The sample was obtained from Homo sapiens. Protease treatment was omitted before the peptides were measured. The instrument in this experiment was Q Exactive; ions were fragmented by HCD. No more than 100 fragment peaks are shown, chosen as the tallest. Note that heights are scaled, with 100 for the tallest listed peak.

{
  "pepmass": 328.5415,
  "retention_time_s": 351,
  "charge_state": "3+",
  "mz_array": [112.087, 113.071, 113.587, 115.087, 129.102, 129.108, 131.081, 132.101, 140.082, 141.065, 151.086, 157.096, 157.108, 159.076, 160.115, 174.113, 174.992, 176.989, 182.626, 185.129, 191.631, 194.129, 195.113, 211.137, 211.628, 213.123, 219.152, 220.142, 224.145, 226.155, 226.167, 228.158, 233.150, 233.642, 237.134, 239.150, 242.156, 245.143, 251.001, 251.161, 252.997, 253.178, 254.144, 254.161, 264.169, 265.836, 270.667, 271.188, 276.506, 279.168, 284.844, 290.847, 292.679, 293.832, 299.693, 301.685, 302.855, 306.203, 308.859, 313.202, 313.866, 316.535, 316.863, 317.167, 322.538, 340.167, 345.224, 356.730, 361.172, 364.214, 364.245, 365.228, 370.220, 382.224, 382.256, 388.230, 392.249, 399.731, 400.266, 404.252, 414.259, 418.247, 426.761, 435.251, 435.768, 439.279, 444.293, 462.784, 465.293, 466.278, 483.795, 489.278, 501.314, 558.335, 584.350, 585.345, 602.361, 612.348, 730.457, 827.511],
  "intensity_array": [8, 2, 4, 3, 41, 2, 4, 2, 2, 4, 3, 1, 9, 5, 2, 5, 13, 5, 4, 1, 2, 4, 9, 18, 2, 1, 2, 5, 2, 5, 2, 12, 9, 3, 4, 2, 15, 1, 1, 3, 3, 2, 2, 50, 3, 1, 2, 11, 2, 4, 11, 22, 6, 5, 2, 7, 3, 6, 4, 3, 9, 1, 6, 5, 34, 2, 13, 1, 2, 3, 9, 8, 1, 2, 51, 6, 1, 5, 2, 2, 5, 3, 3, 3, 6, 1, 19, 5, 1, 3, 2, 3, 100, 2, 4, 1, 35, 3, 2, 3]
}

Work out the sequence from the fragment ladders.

Precursor at m/z 328.5415 and 3+, hence neutral mass 982.603 Da.

Beginning at water plus a proton (19.018), read the y ions from the C-terminus:
y1 132.101: +113.083 = L/I
y3 345.224: +213.123 = possibly G + R, or N + V (order not shown)
y4 444.293: +99.069 = V
y5 501.314: +57.021 = G
y6 602.361: +101.047 = T
y7 730.457: +128.096 = K
y8 827.511: +97.054 = P
Last y ion to whole peptide (MH+): 156.10 = R

Series: b; read from: N-terminus; start: a proton (1.007):
b2 254.161: +253.154 = possibly P + R (order not shown)
b3 382.256: +128.095 = K

Reading, N- to C-terminus: RPKTGV[gap 213.123]L (unresolved stretches are given as masses). Leu and Ile weigh the same, so both are written L.

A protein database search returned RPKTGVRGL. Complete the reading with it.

213.123 Da is RG, whose residues add up to 213.123.
Its calculated mass is 982.604 Da, and the precursor gives 982.603.

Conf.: 99%
Interpreted peaks:
mz,ion
112.087,Imm-R-NH3
129.102,int. GV-CO
131.081,int. TG-CO
132.101,y1
141.065,int. TG-H2O
157.096,int. GV
159.076,int. TG
182.626,b3-H2O++
191.631,b3++
226.155,int. PK
226.167,a2
233.150,b4-H2O++
233.642,b4-NH3++
237.134,b2-NH3
242.156,b4++
251.161,y5++
254.161,b2
270.667,b5++
276.506,y8+++
292.679,y6-H2O++
301.685,y6++
322.538,parent-H2O+++
345.224,y3
356.730,y7-H2O++
364.245,b3-H2O
365.228,b3-NH3
370.220,int. GVRG
382.256,b3
414.259,y8++
418.247,b8-NH3++
426.761,b8++
444.293,y4
465.293,b4-H2O
466.278,b4-NH3
501.314,y5
584.350,y6-H2O
602.361,y6
730.457,y7
827.511,y8